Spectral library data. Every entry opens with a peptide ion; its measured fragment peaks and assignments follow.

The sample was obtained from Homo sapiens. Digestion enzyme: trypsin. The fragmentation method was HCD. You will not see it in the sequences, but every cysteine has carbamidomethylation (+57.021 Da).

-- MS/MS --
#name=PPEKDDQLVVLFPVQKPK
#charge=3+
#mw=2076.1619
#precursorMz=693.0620
m/e	rel. int.	Ion
110.072	8
120.081	66	immonium F
129.104	9	y1-H2O
130.066	16
132.081	19
187.087	11
197.128	8
213.161	8
216.113	27
226.135	7
239.149	7
240.135	8
244.109	47
244.165	9	y2
257.161	9
313.129	9
325.187	24	PVQ internal
348.723	17	y6²⁺
372.261	11	y3
414.179	9
448.230	15
453.283	19	PVQK internal
453.715	13	b8-NH3²⁺
455.222	9
462.224	11	b8²⁺
475.746	11
476.246	15
476.745	23
489.248	11
497.763	31
500.323	8	y4
511.765	32	b9²⁺
547.299	13
561.295	15	b10²⁺
568.298	8
568.807	9
600.354	11
682.305	7	b6
696.440	100	y6
793.412	14
821.419	9
822.425	10
843.508	48	y7
853.436	14
854.425	25
856.425	8
874.412	7
923.451	15	b8
949.489	9
950.490	29
951.486	68
952.486	89
956.602	36	y8
985.483	9
1022.511	28	b9
1052.543	8
1053.532	12
1054.549	11
1055.660	26	y9
1100.511	11
1121.582	12	b10
1139.569	9
1140.569	21
1234.661	10	b11
Confidence: high

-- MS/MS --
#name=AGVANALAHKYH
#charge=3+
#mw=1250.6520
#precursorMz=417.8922
m/e	rel. int.	Ion
110.071	43	immonium H
112.051	8
120.081	26
129.066	31	b2
129.102	100
130.087	37
131.081	13
134.993	29
136.076	18	immonium Y
139.838	6
143.118	13
147.113	42
156.076	50	y1
157.098	16
157.134	10
158.092	15
166.966	7
175.119	29
175.994	6
186.086	29
187.145	18
201.124	13
207.140	6
228.135	12	b3
257.125	27	ANA internal
266.161	10
280.024	40
287.641	8
301.128	7	y2-H2O
319.142	15	y2
331.236	10
394.712	12	b9-NH3²⁺
400.675	9
402.530	8
420.230	8	y7²⁺
437.213	7
447.235	15	y3
458.199	9
462.146	61
466.091	15
477.252	12	y8²⁺
500.262	9	AHKY internal
512.770	26	y9²⁺
518.687	17
532.139	7
546.248	8
554.207	21
558.331	8
563.263	9
574.279	9
584.298	21	y4
619.322	13
644.266	16
655.326	30	y5
656.339	10
676.348	11
757.354	9
768.411	18	y6
769.428	7
828.378	8
839.454	8	y7
875.847	7
Confidence: high

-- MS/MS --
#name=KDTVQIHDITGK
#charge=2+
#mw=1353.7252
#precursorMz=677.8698
m/e	rel. int.	Ion
120.081	11
129.102	100	y1-H2O
130.085	25	y1-NH3
131.081	12	TG-CO internal
136.075	28
147.112	51	y1
149.766	14
149.786	65
159.076	15	TG internal
175.119	27
178.183	32
178.203	54
183.148	10
186.123	13	y2-H2O
201.123	14	TV internal
204.134	60	y2
226.118	15	b2-H2O
244.128	38	b2
253.093	14	HD internal
272.170	18
305.182	66	y3
345.172	11	b3
418.265	33	y4
469.241	28	b8²⁺
525.779	17	b9²⁺
533.297	31	y5
534.289	13
556.303	13	y10²⁺
576.300	15	b10²⁺
613.830	14	y11²⁺
659.867	14
668.870	17	p-H2O²⁺
669.355	37	p-NH3²⁺
670.351	71	y6
685.388	15	b6
783.428	46	y7
794.431	14
822.446	17	b7
911.496	36	y8
912.511	19
937.478	34	b8
1010.575	18	y9
1050.535	25
1051.556	14
1110.505	11
1111.612	30	y10
1226.641	32	y11
Confidence: high

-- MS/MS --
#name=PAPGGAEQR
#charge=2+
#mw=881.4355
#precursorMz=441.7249
m/e	rel. int.	Ion
127.086	4	PG-CO internal
129.102	18
130.086	7
139.074	9
140.082	5
141.102	46	a2
147.112	11
155.081	9	PG internal
166.060	4
169.097	31	b2
175.118	14	y1
178.190	30
189.087	4
212.102	4	PGG internal
217.083	4
218.149	5
249.087	8
251.148	4
251.585	3
255.144	4
274.087	5
283.140	5	APGG internal
290.077	5
291.122	4
297.102	6
297.662	6
298.102	21
303.177	18	y2
306.582	5
312.098	11
323.136	4
324.062	10
325.529	4
334.082	5
354.099	4
354.199	5
357.680	99	y7²⁺
359.082	4
360.084	5
385.152	18
390.212	4
393.200	4	y8²⁺
398.148	5
412.182	8	PGGAE internal
414.219	4
423.219	4
430.117	7
432.216	3	y3
458.146	5
466.023	3
501.158	16
502.159	17
503.288	5
507.181	4
560.279	20	y5
594.306	11
617.302	83	y6
617.413	6
623.194	4
640.351	4
641.202	4
697.326	5	y7-NH3
714.354	100	y7
785.390	13	y8
Confidence: high